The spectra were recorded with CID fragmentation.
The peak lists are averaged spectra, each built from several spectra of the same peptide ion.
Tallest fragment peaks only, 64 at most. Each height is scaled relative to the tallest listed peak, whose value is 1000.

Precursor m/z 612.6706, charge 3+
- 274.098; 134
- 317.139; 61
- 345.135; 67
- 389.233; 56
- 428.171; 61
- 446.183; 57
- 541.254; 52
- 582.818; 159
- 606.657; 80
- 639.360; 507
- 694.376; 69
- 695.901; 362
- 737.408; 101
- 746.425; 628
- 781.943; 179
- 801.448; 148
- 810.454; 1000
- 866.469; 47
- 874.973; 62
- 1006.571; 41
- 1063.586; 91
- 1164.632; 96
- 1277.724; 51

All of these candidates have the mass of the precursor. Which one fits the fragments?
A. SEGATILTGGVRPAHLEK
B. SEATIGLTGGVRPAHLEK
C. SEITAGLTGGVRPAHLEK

Selected: A, SEGATILTGGVRPAHLEK. b and y ions matched in the spectrum: 16 for A, 10 for B and 10 for C.

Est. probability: 99%
Identified fragments: 389.233 y3, 694.376 y6, 1006.571 y9, 1063.586 y10, 1164.632 y11, 582.818 y11²⁺, 1277.724 y12, 639.360 y12²⁺, 695.901 y13²⁺, 746.425 y14²⁺, 781.943 y15²⁺, 810.454 y16²⁺, 874.973 y17²⁺, 274.098 b3, 345.135 b4, 446.183 b5, 801.448 y16-H2O²⁺, 428.171 b5-H2O, 541.254 b6-H2O, 317.139 a4, 606.657 parent-H2O³⁺